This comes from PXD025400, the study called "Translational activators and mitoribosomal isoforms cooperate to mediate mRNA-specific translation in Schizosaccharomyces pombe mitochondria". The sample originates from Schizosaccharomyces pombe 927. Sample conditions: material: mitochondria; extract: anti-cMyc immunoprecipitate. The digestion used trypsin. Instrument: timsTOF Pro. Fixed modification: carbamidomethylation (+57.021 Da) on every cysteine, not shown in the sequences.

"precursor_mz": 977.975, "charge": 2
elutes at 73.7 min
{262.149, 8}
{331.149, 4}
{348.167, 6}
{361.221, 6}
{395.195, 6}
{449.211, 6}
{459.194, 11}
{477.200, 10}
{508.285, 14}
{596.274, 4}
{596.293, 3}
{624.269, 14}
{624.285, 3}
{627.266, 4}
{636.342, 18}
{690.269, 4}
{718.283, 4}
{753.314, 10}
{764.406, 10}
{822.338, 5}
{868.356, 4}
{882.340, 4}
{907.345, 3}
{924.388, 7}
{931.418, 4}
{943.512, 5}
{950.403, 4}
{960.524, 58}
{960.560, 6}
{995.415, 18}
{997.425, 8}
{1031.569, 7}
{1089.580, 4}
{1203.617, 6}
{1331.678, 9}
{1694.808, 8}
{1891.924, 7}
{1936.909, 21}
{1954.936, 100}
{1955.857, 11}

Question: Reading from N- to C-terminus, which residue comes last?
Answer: R, that is, arginine.

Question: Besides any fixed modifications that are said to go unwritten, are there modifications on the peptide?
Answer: Reportable modification: yes; oxidation on M1.

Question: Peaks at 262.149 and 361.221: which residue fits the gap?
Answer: The step is 99.072; valine (V) has residue mass 99.068 and matches it.

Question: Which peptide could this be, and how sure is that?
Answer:
- M(ox)LSEFENGAPVQQFVSR (99%)

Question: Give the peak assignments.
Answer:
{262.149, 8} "y2"
{331.149, 4} "unassigned"
{348.167, 6} "unassigned"
{361.221, 6} "y3"
{395.195, 6} "unassigned"
{449.211, 6} "unassigned"
{459.194, 11} "b4-H2O"
{477.200, 10} "b4"
{508.285, 14} "y4"
{596.274, 4} "a5"
{596.293, 3} "unassigned"
{624.269, 14} "b5"
{624.285, 3} "unassigned"
{627.266, 4} "unassigned"
{636.342, 18} "y5"
{690.269, 4} "unassigned"
{718.283, 4} "unassigned"
{753.314, 10} "b6"
{764.406, 10} "y6"
{822.338, 5} "unassigned"
{868.356, 4} "unassigned"
{882.340, 4} "unassigned"
{907.345, 3} "b8-NH3"
{924.388, 7} "b8"
{931.418, 4} "b9-CH4SO"
{943.512, 5} "y8-NH3"
{950.403, 4} "unassigned"
{960.524, 58} "y8"
{960.560, 6} "unassigned"
{995.415, 18} "b9"
{997.425, 8} "unassigned"
{1031.569, 7} "y9"
{1089.580, 4} "unassigned"
{1203.617, 6} "unassigned"
{1331.678, 9} "y12"
{1694.808, 8} "y15"
{1891.924, 7} "unassigned"
{1936.909, 21} "unassigned"
{1954.936, 100} "precursor"
{1955.857, 11} "unassigned"

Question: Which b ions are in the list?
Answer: b4, b5, b6, b8 and b9.

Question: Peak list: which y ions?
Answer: y2, y3, y4, y5, y6, y8, y9, y12 and y15.

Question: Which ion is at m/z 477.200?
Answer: mz=477.200; ion=b4; description=the first 4 residues (MLSE), charge 1+